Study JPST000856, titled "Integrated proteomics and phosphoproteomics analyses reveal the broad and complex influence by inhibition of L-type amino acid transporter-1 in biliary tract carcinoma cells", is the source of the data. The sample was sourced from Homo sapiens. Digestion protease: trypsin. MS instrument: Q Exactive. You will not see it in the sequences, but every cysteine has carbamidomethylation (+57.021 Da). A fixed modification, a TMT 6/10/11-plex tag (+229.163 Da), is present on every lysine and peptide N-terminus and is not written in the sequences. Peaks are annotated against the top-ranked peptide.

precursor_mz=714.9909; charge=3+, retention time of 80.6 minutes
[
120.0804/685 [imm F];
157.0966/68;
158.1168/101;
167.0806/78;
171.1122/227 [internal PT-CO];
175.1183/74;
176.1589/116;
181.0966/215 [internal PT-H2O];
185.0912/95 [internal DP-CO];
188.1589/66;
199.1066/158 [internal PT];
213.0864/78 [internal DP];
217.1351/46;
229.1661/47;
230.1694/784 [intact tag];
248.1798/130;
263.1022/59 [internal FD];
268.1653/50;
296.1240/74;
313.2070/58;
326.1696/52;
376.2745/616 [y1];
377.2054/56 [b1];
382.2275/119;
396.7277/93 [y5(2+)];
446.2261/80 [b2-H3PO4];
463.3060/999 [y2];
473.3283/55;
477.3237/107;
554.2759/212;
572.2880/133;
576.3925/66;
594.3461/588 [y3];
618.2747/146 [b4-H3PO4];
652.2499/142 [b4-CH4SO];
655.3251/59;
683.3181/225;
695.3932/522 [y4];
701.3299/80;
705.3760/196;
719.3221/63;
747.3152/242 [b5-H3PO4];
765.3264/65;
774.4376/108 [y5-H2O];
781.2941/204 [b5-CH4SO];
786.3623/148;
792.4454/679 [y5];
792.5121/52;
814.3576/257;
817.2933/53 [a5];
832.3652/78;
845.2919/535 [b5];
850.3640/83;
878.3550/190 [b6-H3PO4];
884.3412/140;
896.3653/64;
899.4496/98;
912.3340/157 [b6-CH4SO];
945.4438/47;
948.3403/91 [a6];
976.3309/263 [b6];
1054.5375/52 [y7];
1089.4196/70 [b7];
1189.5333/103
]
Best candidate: M[Oxidation]S[Phospho]GDEMIFDPTMSK - firm
Mods: oxidation on M1 and phosphorylation on S2; Elemental formula: C82[13C]8H146N17[15N]2O32PS3; Explained intensity: 71%; Bond coverage: 9 of 13; Neutral mass: 2141.951 Da